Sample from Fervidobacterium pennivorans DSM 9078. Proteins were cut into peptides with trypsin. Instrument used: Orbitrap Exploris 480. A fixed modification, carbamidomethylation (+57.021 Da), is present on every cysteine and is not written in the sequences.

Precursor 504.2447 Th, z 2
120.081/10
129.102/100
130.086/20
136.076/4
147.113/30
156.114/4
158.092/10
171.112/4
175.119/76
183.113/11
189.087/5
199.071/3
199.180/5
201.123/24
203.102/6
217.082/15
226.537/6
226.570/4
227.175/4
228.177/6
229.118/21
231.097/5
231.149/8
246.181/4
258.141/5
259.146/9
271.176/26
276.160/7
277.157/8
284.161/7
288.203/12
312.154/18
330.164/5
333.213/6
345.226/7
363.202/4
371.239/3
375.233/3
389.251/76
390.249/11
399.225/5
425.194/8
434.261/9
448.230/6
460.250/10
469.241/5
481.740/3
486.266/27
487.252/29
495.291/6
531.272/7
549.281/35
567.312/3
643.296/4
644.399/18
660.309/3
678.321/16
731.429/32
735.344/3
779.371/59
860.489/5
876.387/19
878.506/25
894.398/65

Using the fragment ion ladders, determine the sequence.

Converting the precursor at m/z 504.2447 (2+) to neutral mass gives 1006.475 Da.

For the y series, read from the C-terminus and start from water plus a proton (19.018):
y1 175.119: +156.101 = R
y2 288.203: +113.084 = L/I
y3 448.230: +160.027 = C(+57.02)
y4 549.281: +101.051 = T
y5 678.321: +129.040 = E
y6 779.371: +101.050 = T
y7 894.398: +115.027 = D
The whole peptide (MH+) lies 113.08 above the last y ion, matching L/I

Start at 1.007 (a proton) and follow the b series from the N-terminus:
b2 229.118: +228.111 = a gap consistent with D + L/I, or E + V, or M + P
b3 330.164: +101.046 = T

The peptide in the match is IDTETCLR, at 1006.475 Da by calculation. Note that the steps do not separate L from I.

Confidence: high
Peak assignments: y1-NH3 (158.09), y1 (175.12), internal-DT-CO (189.09), internal-DT-H2O (199.07), a2 (201.12), internal-TE-CO (203.10), internal-DT (217.08), b2 (229.12), internal-TE (231.10), y2-NH3 (271.18), y2 (288.20), b3-H2O (312.15), b3 (330.16), y3 (448.23), y4-H2O (531.27), y4 (549.28), y5-H2O (660.31), y5 (678.32), y6 (779.37), y7-H2O (876.39), y7 (894.40)
Apparently also in the isolation window: KFSPITSVK (2+, m/z 503.80): y1 (147.11), y2 (246.18), y3 (333.21), b3 (363.20), y4 (434.26), y6 (644.40), y7 (731.43), b8 (860.49)